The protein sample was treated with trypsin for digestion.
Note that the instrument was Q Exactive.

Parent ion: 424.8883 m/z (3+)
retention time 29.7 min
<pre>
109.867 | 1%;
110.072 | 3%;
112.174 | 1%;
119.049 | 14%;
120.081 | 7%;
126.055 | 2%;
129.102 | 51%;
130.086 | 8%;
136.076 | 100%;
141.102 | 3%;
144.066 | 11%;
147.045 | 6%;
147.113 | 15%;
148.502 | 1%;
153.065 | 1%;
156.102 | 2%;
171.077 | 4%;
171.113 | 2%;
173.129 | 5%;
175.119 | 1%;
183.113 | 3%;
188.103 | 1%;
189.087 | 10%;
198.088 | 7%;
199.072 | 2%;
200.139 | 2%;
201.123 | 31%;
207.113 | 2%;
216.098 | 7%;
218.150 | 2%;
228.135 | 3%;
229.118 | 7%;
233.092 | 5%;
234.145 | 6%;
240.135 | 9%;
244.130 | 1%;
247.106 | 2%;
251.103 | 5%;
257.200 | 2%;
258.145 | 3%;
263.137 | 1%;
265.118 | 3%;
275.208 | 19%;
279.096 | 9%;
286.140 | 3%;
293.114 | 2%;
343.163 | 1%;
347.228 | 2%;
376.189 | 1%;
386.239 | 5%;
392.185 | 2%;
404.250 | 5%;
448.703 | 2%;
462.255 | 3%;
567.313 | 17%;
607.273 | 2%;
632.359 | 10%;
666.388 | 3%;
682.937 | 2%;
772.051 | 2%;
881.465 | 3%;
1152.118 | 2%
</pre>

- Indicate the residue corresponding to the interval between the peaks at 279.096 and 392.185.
  Gap 113.089: leucine or isoleucine (L/I), residue mass 113.084.

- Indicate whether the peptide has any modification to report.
  No.

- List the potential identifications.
  YDINTVYEKK
How sure: near certain
Alternatives: none in contention

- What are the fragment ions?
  {"129.102": "y1-H2O", "130.086": "y1-NH3", "136.076": "immonium Y", "147.113": "y1", "173.129": "internal-TV-CO", "183.113": "internal-TV-H2O", "188.103": "internal-NT-CO", "198.088": "internal-NT-H2O", "200.139": "internal-IN-CO", "201.123": "internal-TV", "216.098": "internal-NT", "228.135": "internal-IN", "229.118": "internal-DI", "240.135": "internal-EK-H2O", "251.103": "a2", "257.200": "y2-H2O", "258.145": "internal-EK", "263.137": "internal-VY", "265.118": "internal-YE-CO", "275.208": "y2", "279.096": "b2", "293.114": "internal-YE", "343.163": "internal-DIN", "386.239": "y3-H2O", "392.185": "b3", "404.250": "y3", "567.313": "y4", "607.273": "b5", "666.388": "y5", "881.465": "y7"}

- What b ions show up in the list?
  b2, b3 and b5.

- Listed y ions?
  y1, y2, y3, y4, y5 and y7.

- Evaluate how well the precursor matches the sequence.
  With a calculated m/z of 424.8872, the error comes to +2.6 ppm.